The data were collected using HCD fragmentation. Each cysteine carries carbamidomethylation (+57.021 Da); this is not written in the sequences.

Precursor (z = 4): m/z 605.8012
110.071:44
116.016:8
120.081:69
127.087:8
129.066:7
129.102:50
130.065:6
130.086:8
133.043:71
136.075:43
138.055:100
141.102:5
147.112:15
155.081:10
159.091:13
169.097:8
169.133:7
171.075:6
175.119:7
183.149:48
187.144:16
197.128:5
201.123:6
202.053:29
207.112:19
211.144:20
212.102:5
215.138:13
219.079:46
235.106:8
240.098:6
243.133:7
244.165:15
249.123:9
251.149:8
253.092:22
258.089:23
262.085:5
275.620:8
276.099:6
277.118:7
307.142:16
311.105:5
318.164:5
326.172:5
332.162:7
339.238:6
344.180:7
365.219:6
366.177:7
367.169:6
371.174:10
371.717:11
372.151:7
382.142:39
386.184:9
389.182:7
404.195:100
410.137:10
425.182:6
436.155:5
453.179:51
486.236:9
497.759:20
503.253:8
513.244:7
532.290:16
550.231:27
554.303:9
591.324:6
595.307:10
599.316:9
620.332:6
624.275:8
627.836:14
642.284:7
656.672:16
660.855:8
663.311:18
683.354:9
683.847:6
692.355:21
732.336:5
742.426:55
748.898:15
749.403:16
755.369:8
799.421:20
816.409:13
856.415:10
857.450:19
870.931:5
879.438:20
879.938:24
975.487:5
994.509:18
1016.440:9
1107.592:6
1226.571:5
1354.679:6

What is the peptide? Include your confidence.
AM[+15.9949]YAPICTLEFLHDPIKPCK
Match probability: 0.99

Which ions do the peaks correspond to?
immonium H: 110.07
immonium F: 120.08
y1-H2O: 129.10
y1-NH3: 130.09
immonium C(cam): 133.04
immonium Y: 136.08
int. AP-CO: 141.10
y1: 147.11
b2-CH4SO: 155.08
int. AP: 169.10
int. PI-CO: 183.15
int. TL-CO: 187.14
int. TL-H2O: 197.13
int. YA-CO: 207.11
int. PI: 211.14
int. TL: 215.14
b2: 219.08
int. YA: 235.11
int. LE: 243.13
int. EF-CO: 249.12
int. LH: 251.15
int. HD: 253.09
int. PC: 258.09
int. CT: 262.09
int. EF: 277.12
y2: 307.14
int. M[+15.9949]Y: 311.11
int. DPI: 326.17
int. YAP: 332.16
int. PIK: 339.24
int. TLE: 344.18
int. LHD: 366.18
int. PIC: 371.17
y6(2+): 371.72
b3: 382.14
y3-H2O: 386.18
b4-CH4SO: 389.18
y3: 404.20
a4: 425.18
b4: 453.18
b5-CH4SO: 486.24
y8(2+): 497.76
int. FLHD: 513.24
y4: 532.29
b5: 550.23
y9(2+): 554.30
b6-CH4SO: 599.32
y10(2+): 627.84
y16(3+): 656.67
b6: 663.31
y11-H2O(2+): 683.35
y11-NH3(2+): 683.85
y11(2+): 692.36
y6: 742.43
y12(2+): 748.90
y12(2+) 13C: 749.40
y13(2+): 799.42
y7: 857.45
y14-NH3(2+): 870.93
y14(2+): 879.44
y14(2+) 13C: 879.94
y8: 994.51
y9: 1107.59

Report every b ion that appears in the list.
b2, b3, b4, b5 and b6.

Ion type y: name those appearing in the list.
y1, y2, y3, y4, y6, y7, y8, y9, y10, y11, y12, y13, y14 and y16.